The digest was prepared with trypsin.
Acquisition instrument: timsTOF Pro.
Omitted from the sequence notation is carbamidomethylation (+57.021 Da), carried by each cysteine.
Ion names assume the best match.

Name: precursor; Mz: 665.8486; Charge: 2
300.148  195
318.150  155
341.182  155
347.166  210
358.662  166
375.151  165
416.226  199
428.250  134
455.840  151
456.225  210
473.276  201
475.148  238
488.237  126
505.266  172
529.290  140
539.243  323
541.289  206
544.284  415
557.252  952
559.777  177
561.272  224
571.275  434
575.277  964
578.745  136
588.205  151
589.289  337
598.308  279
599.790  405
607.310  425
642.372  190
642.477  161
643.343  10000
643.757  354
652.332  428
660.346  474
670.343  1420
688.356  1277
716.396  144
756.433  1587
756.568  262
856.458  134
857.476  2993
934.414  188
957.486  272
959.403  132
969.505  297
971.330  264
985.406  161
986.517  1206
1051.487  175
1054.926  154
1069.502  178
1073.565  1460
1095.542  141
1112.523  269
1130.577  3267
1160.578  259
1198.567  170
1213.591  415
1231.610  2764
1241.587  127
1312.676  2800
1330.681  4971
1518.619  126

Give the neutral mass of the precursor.
Take the m/z, subtract 1.00728, multiply what remains by 2, and you get 1329.683 Da.

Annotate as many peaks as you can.
643.343 (y5+) | 1130.577 (y10+) | 857.476 (y7+) | 1231.610 (y11+) | 756.433 (y6+) | 1073.565 (y9+) | 670.343 (b7-H2O+) | 688.356 (b7+) | 986.517 (y8+) | 575.277 (b6+) | 557.252 (b6-H2O+) | 607.310 (y11-H2O++) | 1213.591 (y11-H2O+) | 969.505 (y8-NH3+) | 375.151 (TGSE internal)

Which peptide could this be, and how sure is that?
VTGSETIPEELR
Conf.: firm, 99%

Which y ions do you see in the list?
y5, y6, y7, y8, y9, y10 and y11.

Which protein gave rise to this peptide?
EF-hand domain-containing protein (L916_03145, W2JMU2), residues 1360 to 1371 (not unique: other genes encoding it, 4).

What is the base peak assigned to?
Peak at m/z 643.343, assigned y5+: the last 5 residues (PEELR), charge 1+.